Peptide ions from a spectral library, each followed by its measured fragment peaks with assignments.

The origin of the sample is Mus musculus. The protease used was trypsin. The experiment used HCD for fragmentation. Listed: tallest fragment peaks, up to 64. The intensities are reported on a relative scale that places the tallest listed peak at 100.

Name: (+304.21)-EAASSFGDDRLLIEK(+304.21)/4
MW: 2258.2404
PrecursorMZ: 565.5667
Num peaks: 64
110.071 11
120.081 100 F immonium
136.076 16
159.076 5 internal AS
175.119 6
183.149 5
207.113 11
230.170 8
232.177 5
233.179 6
281.680 7 y2-H2O 2+
288.670 5
305.213 14 cleaved tag
321.209 9
323.180 5
323.225 9
417.229 4
425.240 6
433.309 13 y1-H2O
434.257 33 b1
451.320 58 y1
452.284 16
477.300 5 a2
505.295 65 b2
521.291 5
538.361 11 y6 2+
548.337 8 a3
548.373 7
552.369 15
560.279 5
562.353 5 y2-H2O
576.332 45 b3
580.363 40 y2
595.875 29 y7 2+
620.360 19
645.354 25 b4-H2O
653.388 12 y8 2+
663.364 17 b4
670.825 14 b10 2+
681.899 81 y9 2+
693.446 14 y3
713.370 5
714.376 5
722.400 5 a5
727.366 11 b11 2+
732.386 27 b5-H2O
750.396 19 b5
755.434 31 y10 2+
766.461 6
769.911 9
783.907 12 b12 2+
784.409 13 b12 2+ M+1
798.948 12 y11 2+
817.420 6
824.454 6
830.497 8
842.464 6 y12 2+
842.964 8 y12 2+ M+1
1030.610 7
1201.655 10
1202.658 13
1205.662 5
1348.724 5
1349.727 6
Est. probability: 0.99